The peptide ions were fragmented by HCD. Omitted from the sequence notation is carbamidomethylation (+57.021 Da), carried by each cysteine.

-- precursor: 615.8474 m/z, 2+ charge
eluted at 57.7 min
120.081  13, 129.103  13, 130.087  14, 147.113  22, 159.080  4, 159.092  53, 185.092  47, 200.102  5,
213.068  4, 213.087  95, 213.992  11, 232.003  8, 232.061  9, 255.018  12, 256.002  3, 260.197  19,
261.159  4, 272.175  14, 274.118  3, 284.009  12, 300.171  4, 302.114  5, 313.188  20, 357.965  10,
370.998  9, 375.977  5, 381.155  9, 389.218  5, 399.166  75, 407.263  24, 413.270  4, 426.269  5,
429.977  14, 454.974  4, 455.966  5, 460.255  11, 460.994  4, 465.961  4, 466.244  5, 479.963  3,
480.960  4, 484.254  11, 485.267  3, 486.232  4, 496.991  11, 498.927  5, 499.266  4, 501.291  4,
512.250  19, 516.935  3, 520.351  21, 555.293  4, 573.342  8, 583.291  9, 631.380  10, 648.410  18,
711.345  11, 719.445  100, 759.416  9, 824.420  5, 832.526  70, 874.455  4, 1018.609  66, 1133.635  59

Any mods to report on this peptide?
No reportable modification.

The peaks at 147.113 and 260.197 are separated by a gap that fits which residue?
Subtraction gives 113.084, which matches the residue mass of leucine or isoleucine (L/I) (113.084).

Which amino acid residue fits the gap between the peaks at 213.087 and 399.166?
Gap: 186.079 | Match: tryptophan (W) | Residue mass: 186.079

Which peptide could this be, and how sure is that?
PDWLAQLFIK
ID confidence: 99%

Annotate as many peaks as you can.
{"147.113": "y1", "260.197": "y2", "407.263": "y3", "520.351": "y4", "648.410": "y5", "719.445": "y6", "832.526": "y7", "1018.609": "y8", "1133.635": "y9", "213.087": "b2", "399.166": "b3", "512.250": "b4", "583.291": "b5", "711.345": "b6", "129.103": "y1-18", "130.087": "y1-17", "631.380": "y5-17", "501.291": "y8-17^2", "381.155": "b3-18", "185.092": "a2", "484.254": "a4", "555.293": "a5", "200.102": "internal AQ", "261.159": "internal LF", "272.175": "internal WL-28", "274.118": "internal DW-28", "300.171": "internal WL", "302.114": "internal DW", "313.188": "internal LAQ", "389.218": "internal QLF", "426.269": "internal LAQL", "460.255": "internal AQLF", "486.232": "internal DWLA", "499.266": "internal WLAQ", "120.081": "imm F", "159.092": "imm W"}

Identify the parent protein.
Rho guanine nucleotide exchange factor 25 (ARHGEF25, Q86VW2), residues 232 to 241.

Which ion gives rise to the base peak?
It is y6 at m/z 719.445: the last 6 residues (AQLFIK), charge 1+.

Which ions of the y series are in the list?
y1, y2, y3, y4, y5, y6, y7, y8 and y9.

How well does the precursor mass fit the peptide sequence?
Calc. m/z 615.8477, error -0.5 ppm.